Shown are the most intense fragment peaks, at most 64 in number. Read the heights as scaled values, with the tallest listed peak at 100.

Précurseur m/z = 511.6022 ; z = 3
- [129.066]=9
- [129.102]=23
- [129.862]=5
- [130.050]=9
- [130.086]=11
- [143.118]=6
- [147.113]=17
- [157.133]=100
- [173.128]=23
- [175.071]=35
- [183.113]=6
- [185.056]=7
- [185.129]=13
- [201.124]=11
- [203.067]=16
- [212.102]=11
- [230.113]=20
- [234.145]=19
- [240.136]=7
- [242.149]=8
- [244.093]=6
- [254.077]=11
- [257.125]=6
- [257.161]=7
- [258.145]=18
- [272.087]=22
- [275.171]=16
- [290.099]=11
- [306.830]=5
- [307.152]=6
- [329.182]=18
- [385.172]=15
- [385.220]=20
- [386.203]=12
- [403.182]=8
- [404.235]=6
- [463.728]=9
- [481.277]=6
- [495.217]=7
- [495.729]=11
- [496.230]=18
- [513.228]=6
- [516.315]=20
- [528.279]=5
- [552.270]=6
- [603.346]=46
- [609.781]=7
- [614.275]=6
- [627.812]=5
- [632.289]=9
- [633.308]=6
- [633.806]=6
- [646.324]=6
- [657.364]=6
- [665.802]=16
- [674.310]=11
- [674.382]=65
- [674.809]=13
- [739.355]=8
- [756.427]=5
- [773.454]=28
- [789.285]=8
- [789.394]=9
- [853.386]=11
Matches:
1. DSSIQTQVASLQQK (99%)
Modified residues: none
Elemental formula: C63H109N19O25
Mass error: +0.4 ppm
Species: Trichoplusia ni
Peaks accounted for:
- [129.066]=9 [?]
- [129.102]=23 [y(1)-H2O]
- [129.862]=5 [?]
- [130.050]=9 [?]
- [130.086]=11 [y(1)-NH3]
- [143.118]=6 [?]
- [147.113]=17 [y(1)]
- [157.133]=100 [?]
- [173.128]=23 [internal SI-CO]
- [175.071]=35 [a(2)]
- [183.113]=6 [internal SI-H2O]
- [185.056]=7 [b(2)-H2O]
- [185.129]=13 [?]
- [201.124]=11 [internal SI]
- [203.067]=16 [b(2)]
- [212.102]=11 [internal QT-H2O]
- [230.113]=20 [internal QT]
- [234.145]=19 [?]
- [240.136]=7 [?]
- [242.149]=8 [internal IQ]
- [244.093]=6 [?]
- [254.077]=11 [?]
- [257.125]=6 [internal QQ]
- [257.161]=7 [y(2)-H2O]
- [258.145]=18 [y(2)-NH3]
- [272.087]=22 [b(3)-H2O]
- [275.171]=16 [y(2)]
- [290.099]=11 [b(3)]
- [306.830]=5 [?]
- [307.152]=6 [?]
- [329.182]=18 [y(6)-NH3^2]
- [385.172]=15 [b(4)-H2O]
- [385.220]=20 [y(3)-H2O]
- [386.203]=12 [y(3)-NH3]
- [403.182]=8 [b(4)]
- [404.235]=6 [?]
- [463.728]=9 [?]
- [481.277]=6 [?]
- [495.217]=7 [?]
- [495.729]=11 [?]
- [496.230]=18 [?]
- [513.228]=6 [b(5)-H2O]
- [516.315]=20 [y(4)]
- [528.279]=5 [?]
- [552.270]=6 [?]
- [603.346]=46 [y(5)]
- [609.781]=7 [?]
- [614.275]=6 [b(6)-H2O]
- [627.812]=5 [?]
- [632.289]=9 [b(6)]
- [633.308]=6 [?]
- [633.806]=6 [?]
- [646.324]=6 [?]
- [657.364]=6 [?]
- [665.802]=16 [?]
- [674.310]=11 [?]
- [674.382]=65 [y(6)]
- [674.809]=13 [?]
- [739.355]=8 [?]
- [756.427]=5 [y(7)-NH3]
- [773.454]=28 [y(7)]
- [789.285]=8 [?]
- [789.394]=9 [?]
- [853.386]=11 [?]

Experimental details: This sample is of Trichoplusia ni origin. Experimental condition: strain: High Five cells; material: purified recombinant human UBR4/KCMF1/CALM1 complex with copurified insect proteins; extract: HisTrap affinity and size-exclusion purification. Protein digestion was performed with trypsin. Instrument: Orbitrap Exploris 480 (fragmentation by HCD).